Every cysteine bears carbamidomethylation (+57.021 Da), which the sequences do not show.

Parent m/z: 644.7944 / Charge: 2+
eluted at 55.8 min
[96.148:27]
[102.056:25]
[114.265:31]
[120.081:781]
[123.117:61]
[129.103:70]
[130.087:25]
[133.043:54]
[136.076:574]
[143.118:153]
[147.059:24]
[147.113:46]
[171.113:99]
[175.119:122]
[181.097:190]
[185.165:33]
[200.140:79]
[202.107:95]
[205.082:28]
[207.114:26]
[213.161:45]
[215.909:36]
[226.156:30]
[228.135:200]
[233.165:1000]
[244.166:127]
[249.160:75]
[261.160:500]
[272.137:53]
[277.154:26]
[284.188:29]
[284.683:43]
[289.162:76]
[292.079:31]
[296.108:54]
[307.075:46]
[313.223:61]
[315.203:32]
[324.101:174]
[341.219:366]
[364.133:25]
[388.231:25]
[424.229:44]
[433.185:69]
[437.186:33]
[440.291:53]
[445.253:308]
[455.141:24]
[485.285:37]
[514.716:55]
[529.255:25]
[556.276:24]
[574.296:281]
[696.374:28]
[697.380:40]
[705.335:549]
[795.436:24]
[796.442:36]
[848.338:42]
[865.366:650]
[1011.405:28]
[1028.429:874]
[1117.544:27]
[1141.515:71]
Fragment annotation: 102.06 -> imm(E), 120.08 -> imm(F), 133.04 -> imm(C(cam)), 136.08 -> imm(Y), 175.12 -> y1, 233.17 -> a2, 249.16 -> internal LY-CO, 261.16 -> b2, 272.14 -> y2-NH3, 277.15 -> internal LY, 289.16 -> y2, 292.08 -> internal CM, 296.11 -> internal YC-CO, 324.10 -> internal YC, 388.23 -> y3, 433.19 -> y7^2, 437.19 -> internal LYC, 445.25 -> y4, 455.14 -> internal YCM, 514.72 -> y8^2, 574.30 -> y5, 705.34 -> y6, 848.34 -> y7-NH3, 865.37 -> y7, 1011.41 -> y8-NH3, 1028.43 -> y8, 1141.52 -> y9
Putative peptide: FLYCMEGVNR, near certain
Modifications: only the fixed ones; Chemical formula: C56H85N15O16S2; Calculated mass: 1287.5740 Da; Precursor error: +0.2 ppm; Share of listed intensity explained: 73%; Measured neutral mass: 1287.574 Da

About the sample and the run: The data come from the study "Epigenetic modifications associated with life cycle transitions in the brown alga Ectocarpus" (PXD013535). Source organism: Ectocarpus siliculosus. Protease: trypsin. Spectra were recorded on Q Exactive HF-X using HCD fragmentation.